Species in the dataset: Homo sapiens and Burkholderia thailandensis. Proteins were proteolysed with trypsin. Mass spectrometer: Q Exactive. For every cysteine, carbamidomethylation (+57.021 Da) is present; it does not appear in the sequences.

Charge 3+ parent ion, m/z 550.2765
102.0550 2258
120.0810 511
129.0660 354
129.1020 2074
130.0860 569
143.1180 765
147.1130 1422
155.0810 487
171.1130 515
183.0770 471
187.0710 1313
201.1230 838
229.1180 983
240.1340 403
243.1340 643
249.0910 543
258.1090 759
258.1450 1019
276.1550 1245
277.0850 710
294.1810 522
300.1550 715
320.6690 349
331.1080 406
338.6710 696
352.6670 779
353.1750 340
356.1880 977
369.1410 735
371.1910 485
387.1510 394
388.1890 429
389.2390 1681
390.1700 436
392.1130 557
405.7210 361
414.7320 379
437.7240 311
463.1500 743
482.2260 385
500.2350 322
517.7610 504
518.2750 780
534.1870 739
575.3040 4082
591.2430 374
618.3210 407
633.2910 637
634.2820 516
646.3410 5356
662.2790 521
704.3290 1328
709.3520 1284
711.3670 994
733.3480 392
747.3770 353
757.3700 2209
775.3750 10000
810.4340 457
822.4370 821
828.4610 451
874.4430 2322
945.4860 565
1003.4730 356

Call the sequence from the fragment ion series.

The precursor at m/z 550.2765 with charge 3+ has a neutral mass of 1647.808 Da.

y series, reading in from the C-terminus, initial value water plus a proton (19.018):
y1 147.1130: +128.0952 = K
y2 276.1550: +129.0420 = E
y3 389.2390: +113.0840 = L/I
y4 518.2750: +129.0360 = E
y5 575.3040: +57.0290 = G
y6 646.3410: +71.0370 = A
y? 945.4860: +299.1450 = a gap, perhaps L/I + W
Mass difference, last y ion to MH+: 703.33 = a gap, left open

In the b series, reading runs from the N-terminus and begins at a proton (1.007):
b? 633.2910: +632.2837 = a gap, left open
b? 704.3290: +71.0380 = A
b? 775.3750: +71.0460 = A
b? 874.4430: +99.0680 = V
b? 1003.4730: +129.0300 = E

So far the sequence reads <632.2837>AAVEAGELEK, with masses in place of the unread parts. Mass does not tell L from I, so L stands for either.

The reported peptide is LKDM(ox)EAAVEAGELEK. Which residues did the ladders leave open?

632.2837 Da is LKDM(ox)E, whose residues add up to 632.284.
The whole peptide comes to 1647.803 Da, against 1647.808 measured.

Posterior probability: 99%
Peak identities:
b_7: 775.3750
y_6: 646.3410
y_5: 575.3040
b_8: 874.4430
imm E: 102.0550
b_7-H2O: 757.3700
y_1-H2O: 129.1020
y_3: 389.2390
y_1: 147.1130
b_6: 704.3290
internal-GE: 187.0710
y_2: 276.1550
y_2-H2O: 258.1450
b_7-CH4SO: 711.3670
internal-VE: 229.1180
internal-VE-CO: 201.1230
y_4: 518.2750
b_6++: 352.6670
internal-AV-CO: 143.1180
internal-EAG: 258.1090
internal-DM(ox)EA: 463.1500
internal-AVE: 300.1550
internal-M(ox)E: 277.0850
internal-EL: 243.1340
b_5: 633.2910
y_1-NH3: 130.0860
y_9: 945.4860
internal-DM(ox)E: 392.1130
internal-M(ox)E-CO: 249.0910
internal-AV: 171.1130
internal-EAAV: 371.1910
b_8-CH4SO: 810.4340
b_7++: 388.1890
internal-EAGE: 387.1510
b_9: 1003.4730
internal-AG: 129.0660
b_8++: 437.7240